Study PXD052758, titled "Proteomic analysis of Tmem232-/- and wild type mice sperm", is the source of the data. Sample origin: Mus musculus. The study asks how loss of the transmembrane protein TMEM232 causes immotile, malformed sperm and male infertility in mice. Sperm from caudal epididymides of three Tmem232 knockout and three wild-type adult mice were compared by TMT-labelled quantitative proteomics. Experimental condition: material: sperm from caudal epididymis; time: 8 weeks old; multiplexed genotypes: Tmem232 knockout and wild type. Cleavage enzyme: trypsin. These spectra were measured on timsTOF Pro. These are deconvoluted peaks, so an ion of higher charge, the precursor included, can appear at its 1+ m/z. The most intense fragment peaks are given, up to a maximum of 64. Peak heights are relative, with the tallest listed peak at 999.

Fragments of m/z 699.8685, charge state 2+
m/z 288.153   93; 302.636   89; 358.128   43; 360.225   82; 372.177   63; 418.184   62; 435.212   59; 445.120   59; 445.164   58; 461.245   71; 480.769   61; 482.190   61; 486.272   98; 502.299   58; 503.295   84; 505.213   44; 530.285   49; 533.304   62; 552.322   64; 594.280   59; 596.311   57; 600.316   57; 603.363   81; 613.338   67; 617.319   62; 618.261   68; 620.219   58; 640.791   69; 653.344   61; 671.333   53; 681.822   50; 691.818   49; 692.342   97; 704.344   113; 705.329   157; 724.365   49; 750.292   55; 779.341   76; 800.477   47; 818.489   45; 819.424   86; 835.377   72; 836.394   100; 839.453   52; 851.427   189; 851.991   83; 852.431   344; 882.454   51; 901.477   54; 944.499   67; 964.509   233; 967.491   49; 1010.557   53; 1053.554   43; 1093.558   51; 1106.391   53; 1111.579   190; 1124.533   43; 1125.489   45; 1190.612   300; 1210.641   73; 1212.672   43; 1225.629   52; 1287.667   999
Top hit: STVFLFSDNQIK
Estimated probability: 99%
PTMs: none
Chemical formula: C64H99N15O20
Calculated mass: 1397.7191 Da
Mass error: +2.4 ppm
Share of listed intensity explained: 18%
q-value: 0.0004
Observed mass: 1397.722 Da
Annotated peaks: 502.299 [y4], 617.319 [y5], 704.344 [y6], 851.427 [y7], 964.509 [y8], 1111.579 [y9], 1210.641 [y10], 288.153 [b3], 1093.558 [y9-18]